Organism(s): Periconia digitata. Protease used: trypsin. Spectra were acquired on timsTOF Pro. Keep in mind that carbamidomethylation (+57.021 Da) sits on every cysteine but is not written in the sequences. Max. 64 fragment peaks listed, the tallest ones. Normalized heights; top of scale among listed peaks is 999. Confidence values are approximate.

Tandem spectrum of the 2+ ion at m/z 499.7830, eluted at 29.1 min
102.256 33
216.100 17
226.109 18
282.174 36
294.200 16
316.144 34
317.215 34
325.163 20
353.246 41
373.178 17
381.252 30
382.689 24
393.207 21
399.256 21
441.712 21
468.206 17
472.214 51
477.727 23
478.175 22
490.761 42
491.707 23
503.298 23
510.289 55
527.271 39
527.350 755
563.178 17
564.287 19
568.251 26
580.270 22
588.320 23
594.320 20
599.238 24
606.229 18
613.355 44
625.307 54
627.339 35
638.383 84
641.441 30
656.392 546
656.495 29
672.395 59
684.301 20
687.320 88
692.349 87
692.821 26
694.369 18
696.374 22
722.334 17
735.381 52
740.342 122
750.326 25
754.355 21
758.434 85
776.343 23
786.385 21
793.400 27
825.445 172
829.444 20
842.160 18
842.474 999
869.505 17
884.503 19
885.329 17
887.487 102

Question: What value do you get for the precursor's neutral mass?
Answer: 997.551 Da, calculated as (m/z − 1.00728) × 2.

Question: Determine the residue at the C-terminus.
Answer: Lysine, written K.

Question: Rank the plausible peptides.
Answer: GVWEPLAVK (confidence 95%)

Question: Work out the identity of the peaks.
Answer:
mz,ion
317.22,y3
325.16,b3-H2O
472.21,b4
527.35,y5
638.38,y6-H2O
656.39,y6
735.38,b7-H2O
825.45,y7-NH3
842.47,y7

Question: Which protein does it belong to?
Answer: T-complex protein 1 subunit gamma (PDIGIT_LOCUS15682, A0A9W4UUU2), residues 502 to 510.